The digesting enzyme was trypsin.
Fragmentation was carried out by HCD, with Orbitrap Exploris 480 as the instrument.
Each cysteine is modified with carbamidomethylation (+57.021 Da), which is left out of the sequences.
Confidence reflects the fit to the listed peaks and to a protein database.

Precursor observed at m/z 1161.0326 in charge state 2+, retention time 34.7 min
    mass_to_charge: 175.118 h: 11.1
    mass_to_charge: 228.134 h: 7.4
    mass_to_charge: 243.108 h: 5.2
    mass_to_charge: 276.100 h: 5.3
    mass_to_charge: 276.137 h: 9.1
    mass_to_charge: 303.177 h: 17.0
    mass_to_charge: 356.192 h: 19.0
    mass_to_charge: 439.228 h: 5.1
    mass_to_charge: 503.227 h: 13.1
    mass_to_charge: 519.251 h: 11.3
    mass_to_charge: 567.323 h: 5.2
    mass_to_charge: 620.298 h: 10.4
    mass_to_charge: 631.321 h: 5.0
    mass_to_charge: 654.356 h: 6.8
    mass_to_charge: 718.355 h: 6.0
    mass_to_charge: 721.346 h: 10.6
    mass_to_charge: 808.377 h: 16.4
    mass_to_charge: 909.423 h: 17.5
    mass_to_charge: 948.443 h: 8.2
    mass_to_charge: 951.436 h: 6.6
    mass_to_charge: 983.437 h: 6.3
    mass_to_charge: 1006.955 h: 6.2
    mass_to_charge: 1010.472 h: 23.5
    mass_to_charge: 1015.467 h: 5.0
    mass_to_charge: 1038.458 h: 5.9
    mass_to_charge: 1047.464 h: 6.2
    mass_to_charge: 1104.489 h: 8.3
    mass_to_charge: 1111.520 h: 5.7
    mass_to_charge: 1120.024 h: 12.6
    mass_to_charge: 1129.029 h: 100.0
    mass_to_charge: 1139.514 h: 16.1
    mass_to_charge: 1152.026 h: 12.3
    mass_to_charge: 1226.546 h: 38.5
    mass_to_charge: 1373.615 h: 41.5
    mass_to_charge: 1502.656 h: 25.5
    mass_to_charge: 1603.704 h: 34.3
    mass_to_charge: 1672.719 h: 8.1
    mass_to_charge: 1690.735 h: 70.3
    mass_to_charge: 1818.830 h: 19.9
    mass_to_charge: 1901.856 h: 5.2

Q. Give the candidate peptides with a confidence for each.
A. LNQM[+15.9949]KSTEFSETTSTTSEQR
Estimated confidence: firm

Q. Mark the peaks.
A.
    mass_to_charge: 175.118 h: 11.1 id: y1
    mass_to_charge: 228.134 h: 7.4 id: b2
    mass_to_charge: 243.108 h: 5.2 id: internal NQ
    mass_to_charge: 276.100 h: 5.3 id: internal QM[+15.9949]
    mass_to_charge: 276.137 h: 9.1 id: internal M[+15.9949]K
    mass_to_charge: 303.177 h: 17.0 id: y2
    mass_to_charge: 356.192 h: 19.0 id: b3
    mass_to_charge: 439.228 h: 5.1 id: b4-CH4SO
    mass_to_charge: 503.227 h: 13.1 id: b4
    mass_to_charge: 519.251 h: 11.3 id: y4
    mass_to_charge: 567.323 h: 5.2 id: b5-CH4SO
    mass_to_charge: 620.298 h: 10.4 id: y5
    mass_to_charge: 631.321 h: 5.0 id: b5
    mass_to_charge: 654.356 h: 6.8 id: b6-CH4SO
    mass_to_charge: 718.355 h: 6.0 id: b6
    mass_to_charge: 721.346 h: 10.6 id: y6
    mass_to_charge: 808.377 h: 16.4 id: y7
    mass_to_charge: 909.423 h: 17.5 id: y8
    mass_to_charge: 948.443 h: 8.2 id: b8
    mass_to_charge: 951.436 h: 6.6 id: y17-CH4SO^2
    mass_to_charge: 983.437 h: 6.3 id: y17^2
    mass_to_charge: 1006.955 h: 6.2 id: ?
    mass_to_charge: 1010.472 h: 23.5 id: y9
    mass_to_charge: 1015.467 h: 5.0 id: y18-CH4SO^2
    mass_to_charge: 1038.458 h: 5.9 id: y18-H2O^2
    mass_to_charge: 1047.464 h: 6.2 id: y18^2
    mass_to_charge: 1104.489 h: 8.3 id: y19^2
    mass_to_charge: 1111.520 h: 5.7 id: ?
    mass_to_charge: 1120.024 h: 12.6 id: ?
    mass_to_charge: 1129.029 h: 100.0 id: precursor-CH4SO^2
    mass_to_charge: 1139.514 h: 16.1 id: y10
    mass_to_charge: 1152.026 h: 12.3 id: precursor-H2O^2
    mass_to_charge: 1226.546 h: 38.5 id: y11
    mass_to_charge: 1373.615 h: 41.5 id: y12
    mass_to_charge: 1502.656 h: 25.5 id: y13
    mass_to_charge: 1603.704 h: 34.3 id: y14
    mass_to_charge: 1672.719 h: 8.1 id: y15-H2O
    mass_to_charge: 1690.735 h: 70.3 id: y15
    mass_to_charge: 1818.830 h: 19.9 id: y16
    mass_to_charge: 1901.856 h: 5.2 id: y17-CH4SO

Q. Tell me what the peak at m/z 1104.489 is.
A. The peak at m/z 1104.489 is assigned to y19^2, which represents the last 19 residues (NQMKSTEFSETTSTTSEQR), charge 2+.

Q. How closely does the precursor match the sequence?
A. Theoretical m/z 1161.0317; mass error +0.8 ppm.